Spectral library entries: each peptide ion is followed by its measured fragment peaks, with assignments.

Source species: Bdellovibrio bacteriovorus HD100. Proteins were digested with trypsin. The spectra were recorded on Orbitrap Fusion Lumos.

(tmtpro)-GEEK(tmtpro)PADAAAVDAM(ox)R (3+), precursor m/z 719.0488
226.822 19
230.170 5
231.191 1
232.177 2
305.215 3 whole tag
329.193 17 y3-CH4SO
393.192 7 y3
454.247 1
487.274 1
491.280 5 b2
512.817 5
526.312 2
526.815 11 b4++
575.337 2 b5++
620.323 5 b3
637.352 2
668.374 15 b7++
674.043 2
691.715 2
697.382 7
697.716 100 precursor-CH4SO+++
703.894 6 b8++
736.414 4
739.416 8 b9++
756.400 15 y8-CH4SO
774.929 10 b10++
820.396 7 y8
824.466 3 b11++
867.979 2
871.425 2 y9-CH4SO
881.977 15 b12++
891.488 3
894.479 4
897.503 3
965.504 19
997.505 6
998.504 6
1000.015 7
1000.511 10
1039.516 15 y11-CH4SO
1103.521 4 y11
1104.511 2
1155.975 1
1175.611 2
1176.606 2
1179.626 2
1181.633 2
1204.735 2
1275.772 16
1279.775 4
1281.779 5
1730.914 2
1768.862 4
1772.865 2
1774.877 2
1776.890 2 y14-NH3
1778.929 2
1780.887 2
1782.891 3
1833.888 2
1906.517 2
Est. probability: 99%

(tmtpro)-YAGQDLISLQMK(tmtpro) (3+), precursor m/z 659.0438
201.123 7 internal-IS
225.098 1
226.826 7
230.170 4
242.150 3 internal-LQ
244.092 3 internal-QD
284.088 9
296.196 4
298.672 1
299.172 1
301.114 4 internal-GQD
305.214 5 whole tag
307.185 3
323.225 3
346.708 9
355.124 3
362.701 7
372.150 4 internal-AGQD
388.289 3
411.210 3
420.214 17
440.284 2 a1
451.320 46 y1
468.278 20 b1
476.756 5
507.272 2
539.315 28 b2
576.813 2
581.358 2
582.360 45 y2
596.337 10 b3
605.322 3
613.362 2
620.358 4
692.406 4 y3-H2O
693.392 12 y3-NH3
696.398 1 a4
706.369 2
710.418 21 y3
724.395 9 b4
734.363 6
741.065 1
767.427 3
770.077 2
822.398 2 b5-NH3
823.501 5 y4
838.421 2
839.421 100 b5
847.451 4
881.467 2
910.537 12 y5
924.513 4 a6
952.506 35 b6
1023.622 2 y6
1037.597 1 a7
1038.594 1 a7 isotope
1065.591 6 b7
1134.610 10 b8-H2O
1152.618 2 b8
Est. probability: 99%